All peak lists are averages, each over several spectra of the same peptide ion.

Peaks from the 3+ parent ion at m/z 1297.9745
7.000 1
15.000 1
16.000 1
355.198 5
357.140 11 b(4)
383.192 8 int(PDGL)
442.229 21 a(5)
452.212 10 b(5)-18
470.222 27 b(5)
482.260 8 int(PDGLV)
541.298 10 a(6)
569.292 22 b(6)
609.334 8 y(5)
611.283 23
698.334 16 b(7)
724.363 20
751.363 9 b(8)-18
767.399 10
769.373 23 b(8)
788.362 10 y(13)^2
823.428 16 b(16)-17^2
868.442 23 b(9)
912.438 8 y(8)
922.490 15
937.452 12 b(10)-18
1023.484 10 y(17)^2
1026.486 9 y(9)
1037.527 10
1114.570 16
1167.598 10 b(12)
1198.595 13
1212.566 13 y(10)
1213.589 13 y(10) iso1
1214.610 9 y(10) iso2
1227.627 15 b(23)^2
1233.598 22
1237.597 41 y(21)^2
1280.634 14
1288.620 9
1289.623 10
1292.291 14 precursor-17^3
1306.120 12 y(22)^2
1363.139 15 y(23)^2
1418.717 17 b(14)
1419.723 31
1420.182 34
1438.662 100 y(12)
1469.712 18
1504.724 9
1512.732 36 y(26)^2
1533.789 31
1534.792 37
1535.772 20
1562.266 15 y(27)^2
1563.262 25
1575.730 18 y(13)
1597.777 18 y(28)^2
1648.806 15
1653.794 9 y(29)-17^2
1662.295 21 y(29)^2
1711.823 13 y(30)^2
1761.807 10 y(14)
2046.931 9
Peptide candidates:
#1 SPDGLVEAVSVINHPFALGVQWHPEWNSSEYALSR (confidence 99%)
PTMs: none; Molecular formula: C177H259N47O53; Intensity explained: 62%; Taxon: Escherichia coli

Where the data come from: Source species: Escherichia coli. Fragmentation was done with HCD.